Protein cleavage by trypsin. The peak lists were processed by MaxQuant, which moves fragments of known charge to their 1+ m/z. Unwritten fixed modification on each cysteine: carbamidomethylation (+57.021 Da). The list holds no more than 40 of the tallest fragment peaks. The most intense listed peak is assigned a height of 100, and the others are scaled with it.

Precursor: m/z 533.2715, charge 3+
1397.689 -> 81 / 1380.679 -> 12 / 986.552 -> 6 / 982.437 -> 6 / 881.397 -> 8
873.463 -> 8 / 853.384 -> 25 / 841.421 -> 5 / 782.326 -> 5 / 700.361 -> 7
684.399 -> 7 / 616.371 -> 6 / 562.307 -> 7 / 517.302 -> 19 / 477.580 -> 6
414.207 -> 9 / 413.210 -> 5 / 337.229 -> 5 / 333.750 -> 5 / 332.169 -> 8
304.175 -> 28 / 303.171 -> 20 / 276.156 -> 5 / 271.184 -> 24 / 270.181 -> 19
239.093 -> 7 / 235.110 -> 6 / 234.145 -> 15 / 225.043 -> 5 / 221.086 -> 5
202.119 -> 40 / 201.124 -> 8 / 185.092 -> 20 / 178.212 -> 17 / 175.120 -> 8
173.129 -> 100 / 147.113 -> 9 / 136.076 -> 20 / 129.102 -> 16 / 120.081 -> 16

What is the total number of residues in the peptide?
The peptide is 13 residues long.

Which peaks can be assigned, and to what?
147.11 y1+ | 276.16 y2+ | 517.30 y4+ | 616.37 y5+ | 873.46 y7+ | 986.55 y8+ | 562.31 y9++ | 1397.69 y11+ | 201.12 b2+ | 982.44 b8+ | 129.10 y1-H2O+ | 1380.68 y11-NH3+ | 173.13 a2+

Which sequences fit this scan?
SLCNHLEQVLQEK - 0.99

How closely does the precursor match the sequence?
theoretical_mz=533.2716; error=-0.2 ppm.

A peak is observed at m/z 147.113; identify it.
m/z 147.113 is assigned as y1+, that is, the last residue (K), charge 1+.

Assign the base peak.
m/z 173.129 corresponds to a2+, i.e. the first 2 residues (SL), charge 1+, minus CO.

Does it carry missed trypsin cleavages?
Zero missed sites.